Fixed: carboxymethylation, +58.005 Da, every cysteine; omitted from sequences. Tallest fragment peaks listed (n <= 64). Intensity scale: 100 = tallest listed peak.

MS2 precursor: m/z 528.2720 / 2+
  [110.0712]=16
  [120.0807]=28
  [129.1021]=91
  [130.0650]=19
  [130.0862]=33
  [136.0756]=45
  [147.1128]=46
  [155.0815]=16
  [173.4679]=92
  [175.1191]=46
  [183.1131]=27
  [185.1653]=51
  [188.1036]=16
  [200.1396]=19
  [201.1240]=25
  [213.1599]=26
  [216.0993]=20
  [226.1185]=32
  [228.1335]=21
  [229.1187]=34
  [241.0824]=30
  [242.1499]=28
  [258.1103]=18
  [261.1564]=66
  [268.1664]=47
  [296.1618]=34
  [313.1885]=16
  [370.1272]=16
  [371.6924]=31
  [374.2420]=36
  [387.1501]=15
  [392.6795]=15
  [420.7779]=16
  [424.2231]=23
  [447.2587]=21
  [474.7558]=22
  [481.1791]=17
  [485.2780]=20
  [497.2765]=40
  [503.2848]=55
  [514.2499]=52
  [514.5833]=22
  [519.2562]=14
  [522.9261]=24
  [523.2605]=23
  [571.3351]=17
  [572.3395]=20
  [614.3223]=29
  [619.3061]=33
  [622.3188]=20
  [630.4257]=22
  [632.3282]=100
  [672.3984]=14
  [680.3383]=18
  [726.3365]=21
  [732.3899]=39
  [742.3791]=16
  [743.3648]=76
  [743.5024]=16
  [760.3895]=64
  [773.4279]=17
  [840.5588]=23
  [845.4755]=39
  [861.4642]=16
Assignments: y1 +K at 147.1128, y2 +N at 261.1564, y3 +L at 374.2420, y4 +E at 503.2848, y5 +E at 632.3282, y6 +Q at 760.3895, b3 +(pyro)-QAI at 296.1618, b4 +Q at 424.2231, y1-H2O at 129.1021, y1-NH3 at 130.0862, y4-H2O at 485.2780, y5-H2O at 614.3223, y6-H2O at 742.3791, y6-NH3 at 743.3648, y6-H2O^2 at 371.6924, a2 at 155.0815, a3 at 268.1664, AIQ internal at 313.1885, QEE internal at 387.1501
First choice: (pyro)-QAIQEELNK (confidence 0.99)
Theoretical neutral mass: 1054.5295 Da
Precursor error: -0.0 ppm
Intensity explained: 41%
Backbone bonds with an ion: 6 of 8
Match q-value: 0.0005

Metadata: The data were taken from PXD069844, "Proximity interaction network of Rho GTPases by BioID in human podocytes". The material is from Homo sapiens. Sample details: material: immortalized podocytes, streptavidin pulldown; treatment: BioID bait Rac1; genotype: nucleotide-free mutant. Enzyme used for proteolysis: trypsin. Instrument used: Orbitrap Fusion.